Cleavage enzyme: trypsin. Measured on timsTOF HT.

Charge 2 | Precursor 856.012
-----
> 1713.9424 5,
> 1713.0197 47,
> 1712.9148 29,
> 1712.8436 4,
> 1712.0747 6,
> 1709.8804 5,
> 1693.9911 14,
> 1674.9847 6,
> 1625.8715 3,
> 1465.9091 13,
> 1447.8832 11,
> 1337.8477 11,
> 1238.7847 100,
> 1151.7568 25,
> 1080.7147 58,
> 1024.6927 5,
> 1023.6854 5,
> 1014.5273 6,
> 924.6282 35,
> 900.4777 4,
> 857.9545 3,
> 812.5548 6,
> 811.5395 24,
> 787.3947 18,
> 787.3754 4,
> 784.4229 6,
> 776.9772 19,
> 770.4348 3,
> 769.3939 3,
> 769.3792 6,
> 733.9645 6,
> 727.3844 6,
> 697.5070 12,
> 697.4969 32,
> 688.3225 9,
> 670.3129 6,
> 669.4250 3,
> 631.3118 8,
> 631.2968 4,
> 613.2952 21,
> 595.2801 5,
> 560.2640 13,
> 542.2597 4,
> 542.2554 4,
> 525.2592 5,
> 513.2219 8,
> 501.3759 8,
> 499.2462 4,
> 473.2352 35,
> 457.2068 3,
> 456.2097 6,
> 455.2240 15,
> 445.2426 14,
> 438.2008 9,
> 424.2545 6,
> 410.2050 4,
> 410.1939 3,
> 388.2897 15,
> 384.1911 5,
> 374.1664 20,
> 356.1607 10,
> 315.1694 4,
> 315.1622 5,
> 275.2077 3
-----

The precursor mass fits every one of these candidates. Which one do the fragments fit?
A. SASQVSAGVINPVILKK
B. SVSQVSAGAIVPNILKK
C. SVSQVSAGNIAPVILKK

Select A (SASQVSAGVINPVILKK). Matched fragment ions of the b and y series: 22 for A, 7 for B and 5 for C.

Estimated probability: 99%
What each peak is:
m/z 275.2077: y_2
m/z 356.1607: b_4-H2O
m/z 374.1664: b_4
m/z 388.2897: y_3
m/z 424.2545: internal-VINP
m/z 445.2426: a_5
m/z 455.2240: b_5-H2O
m/z 456.2097: b_5-NH3
m/z 473.2352: b_5
m/z 501.3759: y_4
m/z 542.2554: b_6-H2O
m/z 560.2640: b_6
m/z 613.2952: b_7-H2O
m/z 631.3118: b_7
m/z 669.4250: y_13++
m/z 670.3129: b_8-H2O
m/z 688.3225: b_8
m/z 697.4969: y_6
m/z 769.3792: b_9-H2O
m/z 776.9772: y_15++
m/z 787.3947: b_9
m/z 811.5395: y_7
m/z 900.4777: b_10
m/z 924.6282: y_8
m/z 1014.5273: b_11
m/z 1023.6854: y_9
m/z 1024.6927: y_9 iso1
m/z 1080.7147: y_10
m/z 1151.7568: y_11
m/z 1238.7847: y_12
m/z 1337.8477: y_13
m/z 1447.8832: y_14-H2O
m/z 1465.9091: y_14